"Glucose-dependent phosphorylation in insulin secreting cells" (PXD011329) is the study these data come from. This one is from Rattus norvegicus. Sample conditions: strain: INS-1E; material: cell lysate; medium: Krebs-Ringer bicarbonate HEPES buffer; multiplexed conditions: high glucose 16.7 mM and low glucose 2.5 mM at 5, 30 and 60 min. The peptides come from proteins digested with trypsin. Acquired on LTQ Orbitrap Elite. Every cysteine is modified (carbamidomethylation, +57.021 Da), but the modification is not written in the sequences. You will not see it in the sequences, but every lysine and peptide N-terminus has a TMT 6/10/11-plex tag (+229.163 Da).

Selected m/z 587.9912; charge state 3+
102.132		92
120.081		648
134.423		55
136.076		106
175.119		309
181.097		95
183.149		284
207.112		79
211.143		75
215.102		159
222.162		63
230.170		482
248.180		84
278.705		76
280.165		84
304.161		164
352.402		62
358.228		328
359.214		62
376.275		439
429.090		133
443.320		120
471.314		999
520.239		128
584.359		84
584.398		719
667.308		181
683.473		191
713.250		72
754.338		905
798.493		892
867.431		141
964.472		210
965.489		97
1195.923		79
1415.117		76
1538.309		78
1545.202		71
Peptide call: QIIVDPLSFSEER, 0.99
Modified residues: only the fixed ones; Formula: C76[13C]4H129N18[15N]O25; Theoretical neutral mass: 1760.9512 Da; Mass error: +0.3 ppm; Backbone bonds with an ion: 11 of 12; Protein's organism: Rattus norvegicus; Order not shown by the fragments: S10-E11
Peak identities:
mz,ion
120.081,imm(F)
175.119,y1
183.149,internal PL-CO
211.143,internal PL
215.102,internal VD
230.170,intact tag
304.161,y2
358.228,b1
443.320,a2
471.314,b2
520.239,y4
584.398,b3
667.308,y5
683.473,b4
754.338,y6
798.493,b5
867.431,y7
964.472,y8